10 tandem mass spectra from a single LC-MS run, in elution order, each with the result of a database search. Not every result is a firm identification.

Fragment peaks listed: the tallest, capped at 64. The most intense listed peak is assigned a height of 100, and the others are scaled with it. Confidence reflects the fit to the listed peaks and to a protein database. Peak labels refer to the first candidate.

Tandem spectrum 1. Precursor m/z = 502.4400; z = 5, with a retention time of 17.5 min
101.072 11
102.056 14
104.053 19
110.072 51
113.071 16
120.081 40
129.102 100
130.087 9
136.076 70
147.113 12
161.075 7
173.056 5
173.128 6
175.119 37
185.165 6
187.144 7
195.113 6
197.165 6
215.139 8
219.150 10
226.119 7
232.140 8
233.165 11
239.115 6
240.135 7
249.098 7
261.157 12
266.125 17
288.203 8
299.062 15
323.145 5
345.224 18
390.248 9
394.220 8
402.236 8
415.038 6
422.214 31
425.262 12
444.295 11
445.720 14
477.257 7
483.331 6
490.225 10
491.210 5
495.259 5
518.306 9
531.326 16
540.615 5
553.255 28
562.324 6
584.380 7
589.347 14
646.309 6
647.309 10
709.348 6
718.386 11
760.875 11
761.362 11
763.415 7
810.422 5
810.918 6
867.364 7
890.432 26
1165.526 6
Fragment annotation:
136.076 → immonium Y
110.072 → immonium H
175.119 → y1
422.214 → b4
553.255 → b5
890.432 → y8
104.053 → immonium M
266.125 → b2
445.720 → y8^2
102.056 → immonium E
589.347 → y5
101.072 → immonium Q
718.386 → y6
390.248 → y3
518.306 → y4
394.220 → a4
240.135 → y6^3
249.098 → b2-NH3
709.348 → b7
323.145 → b3
495.259 → y9^2
173.056 → int. GD
Hits:
1) HQGVMVGMGQKDSYVGDEAQSKR with an M+1 precursor (prob. 0.75)
2) HQGVMVGMGQ[+0.9840]KDSYVGDEAQSKR (prob. 0.15)
Either deamidation, or the instrument picked a heavier isotope.

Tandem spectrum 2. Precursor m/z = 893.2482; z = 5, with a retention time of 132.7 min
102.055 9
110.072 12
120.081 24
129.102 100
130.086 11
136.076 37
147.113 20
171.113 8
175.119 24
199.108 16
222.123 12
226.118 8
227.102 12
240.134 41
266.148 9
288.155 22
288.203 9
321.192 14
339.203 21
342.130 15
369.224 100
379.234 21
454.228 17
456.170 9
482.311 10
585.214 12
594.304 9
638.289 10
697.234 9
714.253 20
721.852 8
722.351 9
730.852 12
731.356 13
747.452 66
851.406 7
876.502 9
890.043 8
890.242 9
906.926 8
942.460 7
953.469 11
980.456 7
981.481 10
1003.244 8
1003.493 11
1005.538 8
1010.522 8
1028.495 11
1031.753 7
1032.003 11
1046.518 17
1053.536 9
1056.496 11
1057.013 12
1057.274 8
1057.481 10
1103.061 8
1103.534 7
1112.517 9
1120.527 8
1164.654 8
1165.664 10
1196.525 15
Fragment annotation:
129.102 → y1-H2O
240.134 → b2
339.203 → b3
147.113 → y1
454.228 → b4
1196.525 → y11
321.192 → b3-H2O
222.123 → b2-H2O
130.086 → y1-NH3
1056.496 → y19^2
102.055 → immonium E
594.304 → y6
1010.522 → b9
906.926 → y16^2
1120.527 → y20^2
851.406 → y8
980.456 → y9
Hits:
1) [-17.0265]-QKVDSLLENLEKIEKEQSKQAVEMKNDKSEEEQSSSSVK (prob. 0.90)
Modifications: cyclisation to pyroglutamate on the N-terminus
Backbone bonds with an ion: 12 of 38

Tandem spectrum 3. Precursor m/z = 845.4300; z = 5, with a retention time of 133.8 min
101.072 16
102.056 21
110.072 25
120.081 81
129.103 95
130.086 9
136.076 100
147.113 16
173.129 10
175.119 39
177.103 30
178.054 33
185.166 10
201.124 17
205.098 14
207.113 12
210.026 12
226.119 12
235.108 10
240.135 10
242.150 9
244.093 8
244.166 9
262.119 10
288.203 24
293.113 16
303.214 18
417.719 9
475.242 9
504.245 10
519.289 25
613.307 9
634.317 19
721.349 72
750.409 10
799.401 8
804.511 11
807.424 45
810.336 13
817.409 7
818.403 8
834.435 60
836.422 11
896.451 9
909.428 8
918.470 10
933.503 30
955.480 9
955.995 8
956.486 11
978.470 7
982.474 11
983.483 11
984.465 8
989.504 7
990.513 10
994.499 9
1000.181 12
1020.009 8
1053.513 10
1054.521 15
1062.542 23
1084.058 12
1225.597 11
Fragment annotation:
136.076 → immonium Y
120.081 → immonium F
721.349 → y6
834.435 → y7
807.424 → b14^2
175.119 → y1
933.503 → y8
110.072 → immonium H
519.289 → y4
1062.542 → y9
102.056 → immonium E
634.317 → y5
303.214 → y2
201.124 → int. LS
293.113 → int. YE
101.072 → immonium Q
226.119 → int. PQ
1084.058 → b19^2
207.113 → int. AY-CO
804.511 → b7
1225.597 → y10
504.245 → int. FQDL
173.129 → int. LS-CO
235.108 → int. AY
242.150 → int. LQ
613.307 → y10^2
417.719 → y7^2
244.093 → int. QD
818.403 → y15-NH3^2
1020.009 → y18-NH3^2
817.409 → y7-NH3
Hits:
1) KLALQLHPDRNPDDPQAQEKFQDLGAAYEVLSDSEKR with an M+1 precursor (prob. 0.80)
2) KLALQLHPDRNPDDPQ[+0.9840]AQEKFQDLGAAYEVLSDSEKR (prob. 0.05)
3) something else (prob. 0.15)

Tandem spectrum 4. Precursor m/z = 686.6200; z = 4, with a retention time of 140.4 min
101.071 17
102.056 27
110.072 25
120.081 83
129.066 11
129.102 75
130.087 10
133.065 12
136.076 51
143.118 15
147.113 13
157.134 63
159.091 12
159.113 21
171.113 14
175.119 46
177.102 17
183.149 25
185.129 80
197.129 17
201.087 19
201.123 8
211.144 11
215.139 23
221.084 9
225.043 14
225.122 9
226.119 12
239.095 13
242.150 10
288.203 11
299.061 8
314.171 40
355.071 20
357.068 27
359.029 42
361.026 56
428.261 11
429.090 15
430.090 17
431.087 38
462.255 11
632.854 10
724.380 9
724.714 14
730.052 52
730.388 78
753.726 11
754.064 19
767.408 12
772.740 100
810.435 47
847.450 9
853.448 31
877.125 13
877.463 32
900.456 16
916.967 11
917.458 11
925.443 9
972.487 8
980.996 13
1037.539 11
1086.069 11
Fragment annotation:
772.740 → y20^3
185.129 → b2
730.388 → y18^3 iso1
157.134 → a2
730.052 → y18^3
136.076 → immonium Y
810.435 → y21^3
175.119 → y1
314.171 → b3
877.463 → y23^3 iso1
853.448 → y22^3
102.056 → immonium E
754.064 → y19^3 iso1
101.071 → immonium Q
877.125 → y23^3
980.996 → y16-NH3^2
226.119 → int. GAP
767.408 → y6
916.967 → y15-NH3^2
1037.539 → y17-NH3^2
462.255 → y7^2
753.726 → y19^3
1086.069 → y18-NH3^2
632.854 → y10^2
242.150 → int. IGA
Hits:
1) LAEIGAPIQGNREELVERLQSYTR with an M+1 precursor (prob. 0.90)
Modifications: none
Backbone bonds with an ion: 10 of 23

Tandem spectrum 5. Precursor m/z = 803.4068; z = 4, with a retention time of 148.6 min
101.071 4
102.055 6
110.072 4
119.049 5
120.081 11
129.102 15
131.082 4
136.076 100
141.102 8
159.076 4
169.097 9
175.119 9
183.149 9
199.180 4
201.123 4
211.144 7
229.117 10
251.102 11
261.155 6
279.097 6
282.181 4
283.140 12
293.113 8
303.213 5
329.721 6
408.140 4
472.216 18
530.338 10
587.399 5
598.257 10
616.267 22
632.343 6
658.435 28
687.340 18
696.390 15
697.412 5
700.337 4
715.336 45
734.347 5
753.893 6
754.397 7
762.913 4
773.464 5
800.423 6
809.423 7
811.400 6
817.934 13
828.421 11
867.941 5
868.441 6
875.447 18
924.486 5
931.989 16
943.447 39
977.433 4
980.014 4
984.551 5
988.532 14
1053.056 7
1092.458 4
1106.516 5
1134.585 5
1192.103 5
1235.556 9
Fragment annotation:
136.076 → immonium Y
715.336 → b7
943.447 → b9
658.435 → y6
616.267 → b6
687.340 → a7
875.447 → y15^2
472.216 → b4
931.989 → y16^2
129.102 → y1-H2O
696.390 → y12^2
988.532 → y17^2
817.934 → y14^2
828.421 → b8
251.102 → int. DY-CO
229.117 → int. ID
598.257 → b6-H2O
1235.556 → b11
293.113 → int. YE
809.423 → y14-NH3^2
1053.056 → y18^2
329.721 → y6^2
279.097 → int. DY
811.400 → b8-NH3
800.423 → a8
102.055 → immonium E
773.464 → y7
1192.103 → y20^2
587.399 → y5
303.213 → y2
1106.516 → b10
1134.585 → y19^2
408.140 → int. DYE
201.123 → int. ID-CO
101.071 → immonium Q
980.014 → y17-NH3^2
Hits:
1) RAEDGSVIDYELIDQDARDLYDAGVKRK (prob. 0.99)
Modifications: none
Backbone bonds with an ion: 15 of 27

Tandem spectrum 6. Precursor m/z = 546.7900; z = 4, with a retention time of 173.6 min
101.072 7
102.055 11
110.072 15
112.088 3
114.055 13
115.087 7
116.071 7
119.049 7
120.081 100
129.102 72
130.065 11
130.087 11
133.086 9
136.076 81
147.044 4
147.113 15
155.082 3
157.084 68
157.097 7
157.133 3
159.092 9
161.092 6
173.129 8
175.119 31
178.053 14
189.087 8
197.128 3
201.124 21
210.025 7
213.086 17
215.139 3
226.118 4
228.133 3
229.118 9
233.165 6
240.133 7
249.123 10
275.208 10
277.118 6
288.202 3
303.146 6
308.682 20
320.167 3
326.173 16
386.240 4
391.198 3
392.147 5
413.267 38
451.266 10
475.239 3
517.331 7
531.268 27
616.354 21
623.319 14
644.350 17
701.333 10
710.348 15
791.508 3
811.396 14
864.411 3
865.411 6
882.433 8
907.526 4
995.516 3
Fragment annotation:
120.081 → immonium F
136.076 → immonium Y
129.102 → y1-H2O
531.268 → b5
616.354 → a6
644.350 → b6
147.113 → y1
102.055 → immonium E
130.087 → y1-NH3
275.208 → y2
882.433 → b15-NH3^2
517.331 → y4
303.146 → b2-NH3
392.147 → int. FED
907.526 → y7
386.240 → y3-H2O
391.198 → int. NYI
112.088 → immonium R-NH3
Hits:
1) YRGPGIFEDLQ[+0.9840]NYILEKK (prob. 0.70)
2) YRGPGIFEDLQNYILEKK with an M+1 precursor (prob. 0.10)
3) YRGPGIFEDLQN[+0.9840]YILEKK (prob. 0.05)

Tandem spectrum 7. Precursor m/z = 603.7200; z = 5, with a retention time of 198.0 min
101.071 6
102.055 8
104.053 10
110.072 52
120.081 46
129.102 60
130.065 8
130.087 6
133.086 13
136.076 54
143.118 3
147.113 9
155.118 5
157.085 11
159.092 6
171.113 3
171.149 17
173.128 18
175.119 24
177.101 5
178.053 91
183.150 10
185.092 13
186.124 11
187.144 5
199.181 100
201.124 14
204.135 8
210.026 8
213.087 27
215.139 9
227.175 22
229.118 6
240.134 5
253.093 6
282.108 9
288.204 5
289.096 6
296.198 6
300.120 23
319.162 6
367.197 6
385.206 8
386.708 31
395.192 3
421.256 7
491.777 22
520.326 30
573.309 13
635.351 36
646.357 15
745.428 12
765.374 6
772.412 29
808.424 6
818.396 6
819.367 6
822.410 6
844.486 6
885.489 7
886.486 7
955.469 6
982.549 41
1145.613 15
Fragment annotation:
199.181 → a2
136.076 → immonium Y
110.072 → immonium H
120.081 → immonium F
982.549 → y8
635.351 → y5
386.708 → y6^2
520.326 → y4
772.412 → y6
213.087 → int. PD
175.119 → y1
300.120 → int. PDS
491.777 → y8^2
227.175 → b2
173.128 → int. SI-CO
1145.613 → y9
201.124 → int. SI
185.092 → int. PD-CO
573.309 → y9^2
186.124 → int. GK
282.108 → int. PDS-H2O
102.055 → immonium E
886.486 → y7 iso1
421.256 → y3
885.489 → y7
229.118 → int. DI
253.093 → int. HD
143.118 → int. IG-CO
171.113 → int. IG
Hits:
1) LIPDSIGKDIEKAC[+57.0215]Q[+0.9840]SIYPLHDVFVR (prob. 0.65)
2) LIPDSIGKDIEKAC[+57.0215]QSIYPLHDVFVR with an M+1 precursor (prob. 0.25)
Either deamidation, or the instrument picked a heavier isotope.

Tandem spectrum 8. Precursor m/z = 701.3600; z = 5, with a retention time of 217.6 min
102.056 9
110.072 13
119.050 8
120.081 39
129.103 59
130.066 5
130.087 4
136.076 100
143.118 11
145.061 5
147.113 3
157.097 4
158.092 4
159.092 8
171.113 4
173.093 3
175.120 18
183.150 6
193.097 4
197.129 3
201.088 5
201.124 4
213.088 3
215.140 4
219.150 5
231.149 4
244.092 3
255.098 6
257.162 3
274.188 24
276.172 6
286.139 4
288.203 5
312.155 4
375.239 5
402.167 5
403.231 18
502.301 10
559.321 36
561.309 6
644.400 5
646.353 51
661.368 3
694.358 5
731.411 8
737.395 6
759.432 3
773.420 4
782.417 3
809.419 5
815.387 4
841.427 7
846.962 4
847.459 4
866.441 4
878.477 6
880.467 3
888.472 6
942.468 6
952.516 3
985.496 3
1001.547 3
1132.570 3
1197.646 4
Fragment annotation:
136.076 → immonium Y
129.103 → int. GV-CO
646.353 → y6
120.081 → immonium F
559.321 → y5
274.188 → y2
175.120 → y1
403.231 → y3
143.118 → int. VA-CO
502.301 → y4
102.056 → immonium E
731.411 → b7
276.172 → b2
561.309 → b5
878.477 → b8
201.088 → int. AE
145.061 → int. SG
375.239 → b3
809.419 → y7
215.140 → int. LT
158.092 → y1-NH3
866.441 → y8
171.113 → int. VA
286.139 → int. VAD
157.097 → int. GV
257.162 → y2-NH3
244.092 → int. NE
173.093 → int. AE-CO
197.129 → int. LT-H2O
Hits:
1) KFVADGIFKAELNEFLTRELAEDGYSGVEVR (prob. 0.90)
Modifications: none
Backbone bonds with an ion: 13 of 30

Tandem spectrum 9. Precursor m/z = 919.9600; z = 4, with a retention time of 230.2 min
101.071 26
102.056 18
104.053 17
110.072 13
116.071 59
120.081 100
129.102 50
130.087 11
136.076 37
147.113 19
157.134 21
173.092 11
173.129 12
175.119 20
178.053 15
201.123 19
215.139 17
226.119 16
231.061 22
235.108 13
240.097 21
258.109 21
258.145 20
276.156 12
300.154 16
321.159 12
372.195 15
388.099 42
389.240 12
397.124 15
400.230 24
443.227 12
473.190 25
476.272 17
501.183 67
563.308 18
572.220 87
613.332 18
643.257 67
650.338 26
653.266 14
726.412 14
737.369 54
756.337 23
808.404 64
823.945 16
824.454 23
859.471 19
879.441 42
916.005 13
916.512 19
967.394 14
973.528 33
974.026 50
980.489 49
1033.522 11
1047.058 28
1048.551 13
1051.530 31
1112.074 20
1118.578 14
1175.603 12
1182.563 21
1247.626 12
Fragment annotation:
120.081 → immonium F
808.404 → y8
737.369 → y7
129.102 → y1-H2O
974.026 → b16^2 iso1
980.489 → y10
879.441 → y9
136.076 → immonium Y
973.528 → b16^2
1051.530 → y11
1047.058 → b17^2
101.071 → immonium Q
650.338 → y6
824.454 → b13^2 iso1
240.097 → int. EQ-H2O
258.109 → int. EQ
258.145 → y2-H2O
147.113 → y1
859.471 → b14^2
916.512 → b15^2 iso1
201.123 → int. SL
102.056 → a1
563.308 → y5
613.332 → b5
104.053 → immonium M
476.272 → y4
215.139 → a2
300.154 → int. ALD
823.945 → b13^2
726.412 → b6
916.005 → b15^2
1175.603 → b19^2
276.156 → y2
173.129 → int. SL-CO
389.240 → y3
1033.522 → y11-H2O
130.087 → y1-NH3
173.092 → int. AT
Hits:
1) EIVRDIKEKLC[+57.0215]YVALDFEQEM[+15.9949]ATAASSSSLEK (prob. 0.99)
Modifications: carbamidomethylation on C11 and oxidation on M21
Backbone bonds with an ion: 19 of 31

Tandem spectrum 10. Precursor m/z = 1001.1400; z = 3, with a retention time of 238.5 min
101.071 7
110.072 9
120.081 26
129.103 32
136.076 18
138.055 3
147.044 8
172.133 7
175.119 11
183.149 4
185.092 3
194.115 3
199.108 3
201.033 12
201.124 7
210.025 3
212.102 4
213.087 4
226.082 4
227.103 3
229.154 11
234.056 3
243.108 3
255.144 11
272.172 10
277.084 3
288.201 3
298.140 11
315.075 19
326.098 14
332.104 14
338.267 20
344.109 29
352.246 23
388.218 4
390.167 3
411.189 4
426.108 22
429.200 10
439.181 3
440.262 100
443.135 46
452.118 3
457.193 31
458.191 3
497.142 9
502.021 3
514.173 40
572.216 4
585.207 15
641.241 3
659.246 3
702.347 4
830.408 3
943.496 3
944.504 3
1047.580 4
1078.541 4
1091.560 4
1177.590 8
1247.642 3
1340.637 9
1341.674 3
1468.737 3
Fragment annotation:
440.262 → y4
443.135 → b4-H2O
514.173 → b5-H2O
120.081 → immonium F
315.075 → b3-NH3
136.076 → immonium Y
585.207 → b6-H2O
332.104 → b3
175.119 → y1
255.144 → y2-NH3
272.172 → y2
1340.637 → y11
1177.590 → y10
101.071 → immonium Q
213.087 → int. DP
702.347 → y6
1468.737 → y12
830.408 → y7
944.504 → y8 iso1
943.496 → y8
185.092 → int. DP-CO
Hits:
1) C[+57.0215]GNQ[+0.9840]AAIMELDDTLKYSFLQFDPAPR (prob. 0.60)
2) C[+57.0215]GN[+0.9840]QAAIMELDDTLKYSFLQFDPAPR (prob. 0.15)
3) C[+57.0215]GNQAAIMELDDTLKYSFLQFDPAPR with an M+1 precursor (prob. 0.15)

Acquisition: The origin of the sample is Homo sapiens. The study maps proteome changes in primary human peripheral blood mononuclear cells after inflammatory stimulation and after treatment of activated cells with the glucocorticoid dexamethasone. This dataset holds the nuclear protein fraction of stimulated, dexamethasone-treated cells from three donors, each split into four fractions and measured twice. Sample conditions: material: peripheral blood mononuclear cells; treatment: inflammatory stimulation plus dexamethasone; extract: nuclear proteins; method: Q Exactive LC-MS/MS. The protein sample was treated with trypsin for digestion. Precursor fragmentation: HCD.